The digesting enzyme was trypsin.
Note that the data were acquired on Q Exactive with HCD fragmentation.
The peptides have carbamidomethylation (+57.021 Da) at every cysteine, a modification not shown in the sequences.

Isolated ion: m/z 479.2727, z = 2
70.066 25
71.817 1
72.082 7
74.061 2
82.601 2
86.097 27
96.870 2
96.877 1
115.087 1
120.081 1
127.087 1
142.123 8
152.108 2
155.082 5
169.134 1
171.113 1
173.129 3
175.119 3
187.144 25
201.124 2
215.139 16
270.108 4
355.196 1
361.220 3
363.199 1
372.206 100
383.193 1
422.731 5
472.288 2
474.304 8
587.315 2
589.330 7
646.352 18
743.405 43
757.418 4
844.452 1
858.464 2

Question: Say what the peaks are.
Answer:
- y1+, 175.12
- y4+, 472.29
- y5+, 587.32
- y7+, 757.42
- y8+, 858.46
- b2+, 201.12
- a2+, 173.13
- imm. P, 70.07
- imm. V, 72.08
- imm. T, 74.06
- imm. L/I, 86.10

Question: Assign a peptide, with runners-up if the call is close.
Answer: VTGLDISPR
Match confidence: 0.90

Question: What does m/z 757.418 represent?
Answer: Ion: y7+. m/z: 757.418. Corresponds to the last 7 residues (GLDISPR), charge 1+.

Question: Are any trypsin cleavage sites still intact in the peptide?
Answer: Missed sites: 0.

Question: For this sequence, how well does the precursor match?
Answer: The computed m/z is 479.2718; the error is therefore +1.8 ppm.